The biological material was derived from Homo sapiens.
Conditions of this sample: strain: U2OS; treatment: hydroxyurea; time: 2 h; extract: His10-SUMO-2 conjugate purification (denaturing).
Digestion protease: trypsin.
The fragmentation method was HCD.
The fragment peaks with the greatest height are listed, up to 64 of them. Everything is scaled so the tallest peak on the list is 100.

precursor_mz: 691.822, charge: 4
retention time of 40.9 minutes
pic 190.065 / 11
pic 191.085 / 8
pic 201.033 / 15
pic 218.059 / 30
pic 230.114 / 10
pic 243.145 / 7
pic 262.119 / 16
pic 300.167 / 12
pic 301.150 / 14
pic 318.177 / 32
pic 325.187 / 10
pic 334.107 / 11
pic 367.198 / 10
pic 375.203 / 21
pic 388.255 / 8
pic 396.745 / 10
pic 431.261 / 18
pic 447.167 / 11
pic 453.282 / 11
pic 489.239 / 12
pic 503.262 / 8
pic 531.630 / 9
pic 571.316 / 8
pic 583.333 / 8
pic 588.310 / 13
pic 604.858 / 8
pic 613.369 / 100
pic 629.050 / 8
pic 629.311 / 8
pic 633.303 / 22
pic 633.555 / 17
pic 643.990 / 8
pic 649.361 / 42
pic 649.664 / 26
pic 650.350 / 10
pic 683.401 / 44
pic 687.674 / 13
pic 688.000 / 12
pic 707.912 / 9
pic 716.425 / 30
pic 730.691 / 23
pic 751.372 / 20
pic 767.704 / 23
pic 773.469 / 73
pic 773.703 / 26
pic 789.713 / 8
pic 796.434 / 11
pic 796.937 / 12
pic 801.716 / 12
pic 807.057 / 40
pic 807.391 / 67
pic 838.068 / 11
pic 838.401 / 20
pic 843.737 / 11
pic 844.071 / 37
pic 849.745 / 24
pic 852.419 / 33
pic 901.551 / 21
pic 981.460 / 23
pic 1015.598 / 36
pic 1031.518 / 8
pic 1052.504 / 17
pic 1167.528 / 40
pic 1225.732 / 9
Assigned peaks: 396.745 = y7++, 716.425 = y12++, 796.434 = y13++, 687.674 = y17+++, 730.691 = y18+++, 807.057 = y20+++, 849.745 = y21+++, 218.059 = b2+, 447.167 = b4+, 707.912 = y12-NH3++, 190.065 = a2+, 796.937 = y13++ isotope, 807.391 = y20+++ isotope
Match: GC[Carbamidomethyl]QTQEDC[Carbamidomethyl]GHC[Carbamidomethyl]PIC[Carbamidomethyl]LRPPRPGLR (probable, 90%)
Modified residues: carbamidomethylation on C2, carbamidomethylation on C8, carbamidomethylation on C11 and carbamidomethylation on C14
Molecular formula: C111H182N40O35S4
Monoisotopic mass: 2763.2574 Da
Bond coverage: 8 of 22
Observed mass: 2763.259 Da